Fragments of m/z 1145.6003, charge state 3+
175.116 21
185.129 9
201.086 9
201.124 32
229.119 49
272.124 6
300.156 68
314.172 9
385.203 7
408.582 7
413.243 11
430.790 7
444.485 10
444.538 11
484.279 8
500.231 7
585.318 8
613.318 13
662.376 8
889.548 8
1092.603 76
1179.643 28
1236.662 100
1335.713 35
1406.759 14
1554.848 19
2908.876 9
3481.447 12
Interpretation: DIAIAELGNSDAVEVGDIVFAVGSPLGYVSTVTR
Confidence: 0.90
Formula: C152H244N38O52; Monoisotopic mass: 3433.7617 Da; Mass error: +5.1 ppm; Explained intensity: 83%; Cleavages seen: 12 of 33; From protein: Peptidase Do (HMPREF9195_00535, A0AA87NSB3); Protein positions: 187-220; Measured neutral mass: 3433.779 Da
Annotated peaks: y12 = 1236.662; y10 = 1092.603; b3 = 300.156; b2 = 229.119; y13 = 1335.713; a2 = 201.124; y11 = 1179.643; y1 = 175.116; y14 = 1406.759; b6 = 613.318; b4 = 413.243; internal AE = 201.086; internal IA = 185.129; internal IAE = 314.172; b5 = 484.279; y6 = 662.376; internal VGD = 272.124

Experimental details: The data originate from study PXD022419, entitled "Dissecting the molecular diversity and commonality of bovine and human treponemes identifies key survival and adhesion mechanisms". The protease used was trypsin. Spectra were acquired on Q Exactive.